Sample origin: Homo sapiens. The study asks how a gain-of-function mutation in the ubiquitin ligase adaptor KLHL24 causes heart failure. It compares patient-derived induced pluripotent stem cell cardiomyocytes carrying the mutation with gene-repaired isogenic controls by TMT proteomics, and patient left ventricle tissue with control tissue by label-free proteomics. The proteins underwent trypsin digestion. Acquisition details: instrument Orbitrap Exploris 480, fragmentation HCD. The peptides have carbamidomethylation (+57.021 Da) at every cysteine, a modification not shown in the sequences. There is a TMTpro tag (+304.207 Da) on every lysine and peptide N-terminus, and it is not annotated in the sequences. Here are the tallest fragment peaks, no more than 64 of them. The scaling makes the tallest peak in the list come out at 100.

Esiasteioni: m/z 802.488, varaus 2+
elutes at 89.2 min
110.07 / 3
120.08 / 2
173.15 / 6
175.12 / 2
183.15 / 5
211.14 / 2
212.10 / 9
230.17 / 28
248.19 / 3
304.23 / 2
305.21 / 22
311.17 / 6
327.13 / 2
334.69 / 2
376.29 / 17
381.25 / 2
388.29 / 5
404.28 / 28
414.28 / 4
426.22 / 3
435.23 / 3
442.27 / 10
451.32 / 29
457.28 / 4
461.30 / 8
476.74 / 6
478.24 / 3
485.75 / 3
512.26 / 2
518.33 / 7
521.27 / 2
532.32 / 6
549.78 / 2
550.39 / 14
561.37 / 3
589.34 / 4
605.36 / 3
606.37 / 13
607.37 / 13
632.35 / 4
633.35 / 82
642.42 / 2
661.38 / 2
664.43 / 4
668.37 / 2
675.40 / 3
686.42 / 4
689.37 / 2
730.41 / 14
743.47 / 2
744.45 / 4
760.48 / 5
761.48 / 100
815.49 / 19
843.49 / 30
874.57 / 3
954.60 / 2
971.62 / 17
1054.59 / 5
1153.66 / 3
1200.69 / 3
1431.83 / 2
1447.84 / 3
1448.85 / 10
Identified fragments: 761.48 is y(4) | 633.35 is b(4) | 843.49 is b(6) | 451.32 is y(1) | 404.28 is b(1) | 305.21 is intact tag | 815.49 is a(6) | 376.29 is a(1) | 971.62 is y(6) | 550.39 is y(2) | 730.41 is b(5) | 212.10 is int PN | 461.30 is b(2) | 518.33 is b(3) | 311.17 is int PNV | 183.15 is int PI-28 | 1054.59 is b(8) | 744.45 is y(4)-17 | 664.43 is y(3) | 605.36 is a(4) | 1153.66 is b(9) | 1200.69 is y(9) | 874.57 is y(5) | 743.47 is y(4)-18 | 211.14 is int PI | 327.13 is int GGDP | 954.60 is y(6)-17
Plausible peptides: {"VGGDPIPNVK": "almost certain, 99%"}
Chemical formula: C60[13C]14H124N14[15N]4O20 | Calculated monoisotopic mass: 1602.9590 Da | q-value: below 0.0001 | Neutral mass: 1602.961 Da | Order not fixed by the main ion series: none